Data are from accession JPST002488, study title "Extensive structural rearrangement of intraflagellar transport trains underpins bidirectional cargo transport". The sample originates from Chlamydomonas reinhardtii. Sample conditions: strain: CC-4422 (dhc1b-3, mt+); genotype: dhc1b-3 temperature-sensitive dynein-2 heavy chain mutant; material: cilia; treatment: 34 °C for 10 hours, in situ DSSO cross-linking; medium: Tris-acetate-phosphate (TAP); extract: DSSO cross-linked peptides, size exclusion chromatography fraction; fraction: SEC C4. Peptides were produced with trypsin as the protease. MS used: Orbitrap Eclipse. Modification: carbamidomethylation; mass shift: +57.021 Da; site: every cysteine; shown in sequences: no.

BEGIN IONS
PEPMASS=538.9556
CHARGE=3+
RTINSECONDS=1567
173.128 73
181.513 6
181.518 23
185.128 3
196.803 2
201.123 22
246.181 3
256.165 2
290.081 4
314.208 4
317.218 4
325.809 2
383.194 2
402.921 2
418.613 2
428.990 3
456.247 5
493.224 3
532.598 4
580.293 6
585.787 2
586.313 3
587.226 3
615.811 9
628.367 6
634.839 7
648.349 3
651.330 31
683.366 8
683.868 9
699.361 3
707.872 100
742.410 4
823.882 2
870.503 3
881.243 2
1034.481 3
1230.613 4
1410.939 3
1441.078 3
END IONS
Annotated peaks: 246.181 y2 +VK; 317.218 y3 +A; 628.367 y6 +PVD; 742.410 y7 +N; 870.503 y8 +K; 580.293 y10++ +CE; 1230.613 y11 +A; 615.811 y11++; 651.330 y12++ +A; 707.872 y13++ +L; 201.123 b2 +TV; 314.208 b3 +L; 699.361 y13-NH3++; 173.128 a2; 185.128 int. LA; 256.165 int. LAA; 290.081 int. CE; 383.194 int. PVDA
Top hit: TVLAACEKNPVDAVK (confidence 0.99)
Mods: only the fixed ones; Precursor mass error: +0.2 ppm; Precursor neutral mass: 1613.845 Da; Order not shown by the fragments: T1-V2, C6-E7, P10-D12, V14-K15